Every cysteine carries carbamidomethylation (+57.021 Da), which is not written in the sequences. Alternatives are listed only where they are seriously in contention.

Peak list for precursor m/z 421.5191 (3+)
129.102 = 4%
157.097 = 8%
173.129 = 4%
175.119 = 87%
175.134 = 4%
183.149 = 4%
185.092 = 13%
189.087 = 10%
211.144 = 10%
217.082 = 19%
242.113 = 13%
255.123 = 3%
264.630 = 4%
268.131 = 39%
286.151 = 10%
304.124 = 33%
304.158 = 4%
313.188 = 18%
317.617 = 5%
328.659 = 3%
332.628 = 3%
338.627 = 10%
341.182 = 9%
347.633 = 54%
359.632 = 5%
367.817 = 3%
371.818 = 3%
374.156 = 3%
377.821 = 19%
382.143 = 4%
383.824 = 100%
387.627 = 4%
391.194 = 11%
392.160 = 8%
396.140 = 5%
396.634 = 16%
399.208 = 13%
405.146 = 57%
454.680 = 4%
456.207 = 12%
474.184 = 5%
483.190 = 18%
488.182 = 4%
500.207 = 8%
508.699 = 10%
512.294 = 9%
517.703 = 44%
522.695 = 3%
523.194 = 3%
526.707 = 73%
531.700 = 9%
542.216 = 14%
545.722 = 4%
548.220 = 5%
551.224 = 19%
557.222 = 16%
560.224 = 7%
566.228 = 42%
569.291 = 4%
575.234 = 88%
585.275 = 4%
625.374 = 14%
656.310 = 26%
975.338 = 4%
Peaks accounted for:
int(GV-CO): 129.102
int(GV): 157.097
y1: 175.119
a2: 183.149
int(PS): 185.092
int(SE-CO): 189.087
b2: 211.144
int(SE): 217.082
int(PSG): 242.113
y4^2: 264.630
y2-H2O: 286.151
y2: 304.158
y6^2: 328.659
int(PSGV): 341.182
y11^3: 383.824
y3: 391.194
y7-H2O^2: 396.140
y7-NH3^2: 396.634
y7^2: 405.146
y8^2: 454.680
y9-H2O^2: 474.184
y9^2: 483.190
y10-H2O^2: 517.703
y10^2: 526.707
y11-H2O^2: 566.228
y11^2: 575.234
y5: 585.275
y6: 656.310
Sequence: IPSGVDAGHSER and a calcium ion in place of two protons (+37.947 Da), position not fixed by the fragments, 0.90
Protein match: Alpha-crystallin A chain (CRYAA, P02470); Organism: Bos taurus; Precursor neutral mass: 1261.535 Da

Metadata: The sample analysed here came from Bos taurus. The sample: material: lens cortex (laser capture microdissected). Digestion of the proteins employed trypsin. The instrument was Q Exactive Plus, and the fragmentation method was HCD.